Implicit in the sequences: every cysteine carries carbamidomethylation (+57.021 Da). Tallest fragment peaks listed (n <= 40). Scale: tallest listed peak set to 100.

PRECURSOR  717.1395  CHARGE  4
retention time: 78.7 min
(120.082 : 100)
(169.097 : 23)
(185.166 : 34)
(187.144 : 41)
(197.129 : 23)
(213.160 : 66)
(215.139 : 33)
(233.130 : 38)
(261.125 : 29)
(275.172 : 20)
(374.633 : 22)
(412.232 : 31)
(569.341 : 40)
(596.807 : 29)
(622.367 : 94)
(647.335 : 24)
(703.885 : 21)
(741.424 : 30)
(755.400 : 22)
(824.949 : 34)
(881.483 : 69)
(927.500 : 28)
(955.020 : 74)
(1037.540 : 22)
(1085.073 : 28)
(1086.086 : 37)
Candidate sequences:
  ITLNSPAPYFLELLTHQTGFPLHQK	99%
Modified residues: none
Molecular formula: C135H205N33O36
Calculated mass: 2864.5225 Da
Precursor mass error: +2.2 ppm
Matched intensity: 75%
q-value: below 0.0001
Taxon: Brucella abortus
Precursor neutral mass: 2864.529 Da
Marked peaks: 120.082 imm. F, 622.367 y5, 955.020 y16^2+, 881.483 y15^2+, 187.144 a2, 233.130 int PY-28, 824.949 y14^2+, 215.139 b2, 412.232 y3, 596.807 y10^2+, 261.125 int PY, 927.500 y8, 1085.073 y18^2+, 647.335 y11^2+, 169.097 int PA, 197.129 b2-18, 1037.540 y9-18, 703.885 y12^2+, 275.172 y2

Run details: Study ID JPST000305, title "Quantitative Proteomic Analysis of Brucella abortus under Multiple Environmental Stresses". The sample was prepared from Brucella abortus. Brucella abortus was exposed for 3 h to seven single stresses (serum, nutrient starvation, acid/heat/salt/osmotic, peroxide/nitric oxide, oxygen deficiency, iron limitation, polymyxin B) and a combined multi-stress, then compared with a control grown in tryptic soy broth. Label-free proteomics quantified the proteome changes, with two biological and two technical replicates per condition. Experimental condition: strain: 104-M; material: cells. The digestion used trypsin. Note that the instrument was Q Exactive.